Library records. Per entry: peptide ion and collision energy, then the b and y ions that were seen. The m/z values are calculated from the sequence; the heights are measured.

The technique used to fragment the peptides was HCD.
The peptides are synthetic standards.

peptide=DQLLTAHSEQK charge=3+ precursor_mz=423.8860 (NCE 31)
[147.113]=46.48 y1
[244.093]=100.00 b2
[275.171]=27.39 y2
[314.656]=52.69 y5++
[350.175]=49.27 y6++
[357.177]=8.25 b3
[400.698]=97.85 y7++
[404.214]=6.54 y3
[457.241]=68.80 y8++
[491.246]=58.64 y4
[513.783]=29.86 y9++
[628.305]=63.72 y5
[699.342]=40.58 y6
[800.390]=85.21 y7
[913.474]=16.05 y8

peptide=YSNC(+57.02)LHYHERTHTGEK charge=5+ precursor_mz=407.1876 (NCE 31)
[147.113]=69.09 y1
[217.616]=10.24 y4++
[251.103]=6.36 b2
[276.155]=11.22 y2
[333.177]=46.63 y3
[365.516]=13.66 y9+++
[388.163]=3.51 b6++
[414.720]=5.21 y7++
[419.871]=23.91 y10+++
[434.225]=34.81 y4
[465.557]=100.00 y11+++
[479.241]=31.71 y8++
[503.252]=29.17 y12+++
[547.771]=54.49 y9++
[556.595]=59.72 y13+++
[571.283]=5.71 y5
[594.609]=19.75 y14+++
[629.302]=85.84 y10++
[697.832]=75.98 y11++
[754.374]=15.32 y12++
[957.475]=4.70 y8
[1094.534]=5.81 y9

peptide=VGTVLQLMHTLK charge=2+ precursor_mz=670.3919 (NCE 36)
[147.113]=28.64 y1
[157.097]=21.97 b2
[258.145]=71.29 b3
[260.197]=11.24 y2
[357.213]=10.04 b4
[361.245]=27.56 y3
[435.747]=2.26 y7++
[470.297]=2.48 b5
[492.289]=13.21 y8++
[498.303]=47.24 y4
[541.823]=4.83 y9++
[592.347]=4.57 y10++
[598.356]=3.74 b6
[620.858]=5.85 y11++
[629.344]=42.90 y5
[711.440]=1.99 b7
[742.428]=62.99 y6
[870.487]=55.96 y7
[983.571]=100.00 y8
[1082.639]=19.20 y9
[1183.687]=4.18 y10
[1240.708]=8.25 y11

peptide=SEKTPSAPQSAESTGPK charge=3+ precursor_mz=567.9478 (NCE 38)
[147.113]=5.76 y1
[173.092]=3.34 b3++
[217.082]=8.69 b2
[244.166]=23.56 y2
[301.187]=33.86 y3
[345.177]=6.56 b3
[351.177]=0.88 b7++
[399.703]=2.13 b8++
[402.235]=17.61 y4
[446.225]=17.04 b4
[489.267]=27.25 y5
[501.249]=21.47 y10++
[543.277]=0.71 b5
[618.309]=25.59 y6
[628.810]=0.86 y13++
[630.309]=5.33 b6
[689.346]=29.86 y7
[701.346]=25.63 b7
[776.378]=100.00 y8
[798.399]=0.85 b8
[904.437]=21.59 y9
[1001.490]=13.11 y10
[1256.612]=0.98 y13

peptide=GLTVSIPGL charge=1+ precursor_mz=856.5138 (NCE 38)
[171.113]=26.25 b2
[189.123]=4.80 y2
[272.160]=51.81 b3
[286.176]=100.00 y3
[371.229]=6.03 b4
[399.260]=3.84 y4
[458.261]=9.53 b5

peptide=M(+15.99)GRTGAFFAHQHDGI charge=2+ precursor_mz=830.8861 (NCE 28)
[441.209]=51.03 y4
[569.268]=15.20 y5
[610.785]=20.58 b11++
[679.315]=35.89 b12++
[706.327]=11.45 y6
[736.828]=100.00 b13++
[737.340]=48.22 b7
[765.339]=24.90 b14++
[777.364]=23.57 y7
[955.445]=16.71 b9
[1092.504]=29.74 b10
[1220.563]=28.47 b11